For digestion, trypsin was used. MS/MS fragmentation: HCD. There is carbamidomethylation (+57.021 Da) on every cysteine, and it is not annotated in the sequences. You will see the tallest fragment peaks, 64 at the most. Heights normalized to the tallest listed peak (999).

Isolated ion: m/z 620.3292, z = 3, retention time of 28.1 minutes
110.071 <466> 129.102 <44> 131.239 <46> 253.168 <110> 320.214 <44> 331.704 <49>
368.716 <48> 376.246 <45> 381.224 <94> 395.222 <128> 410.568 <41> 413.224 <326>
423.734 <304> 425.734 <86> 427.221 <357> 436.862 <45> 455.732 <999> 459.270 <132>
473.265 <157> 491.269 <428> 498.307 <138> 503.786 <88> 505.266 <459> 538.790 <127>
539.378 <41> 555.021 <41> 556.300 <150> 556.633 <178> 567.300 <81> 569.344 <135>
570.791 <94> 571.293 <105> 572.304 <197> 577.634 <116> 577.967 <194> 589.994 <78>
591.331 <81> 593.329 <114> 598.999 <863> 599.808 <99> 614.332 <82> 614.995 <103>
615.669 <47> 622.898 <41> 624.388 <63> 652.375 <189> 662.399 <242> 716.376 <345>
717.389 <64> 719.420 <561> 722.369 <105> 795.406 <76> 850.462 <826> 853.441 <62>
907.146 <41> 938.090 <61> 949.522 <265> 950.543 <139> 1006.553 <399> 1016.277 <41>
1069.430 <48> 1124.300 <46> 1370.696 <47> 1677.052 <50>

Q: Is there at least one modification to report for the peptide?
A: Yes, the following: oxidation on M6.

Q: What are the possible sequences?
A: {"IRIDAM(ox)HGVMGPYVRK": 0.99}

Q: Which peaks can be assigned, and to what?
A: y5+ = 662.399, y5++ = 331.704, y6+ +G = 719.420, y7+ +M = 850.462, y7++ = 425.734, y8+ +V = 949.522, y9+ +G = 1006.553, y9++ = 503.786, y10++ +H = 572.304, y14++ = 795.406, b4+ = 498.307, b5+ +A = 569.344, b6+ +M(ox) = 716.376, b7+ +H = 853.441, b7++ = 427.221, b8++ +G = 455.732, b9++ +V = 505.266, b10++ +M = 570.791, y1-H2O+ = 129.102, b2-NH3+ = 253.168, b6-CH4SO+ = 652.375, prec-CH4SO+++ = 598.999, prec-H2O+++ = 614.332, imm H = 110.071, b10++ isotope = 571.293

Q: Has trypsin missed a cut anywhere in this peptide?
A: n = 2; after R2 and R15.

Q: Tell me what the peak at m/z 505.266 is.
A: The peak at m/z 505.266 is assigned to b9++, which represents the first 9 residues (IRIDAMHGV), charge 2+.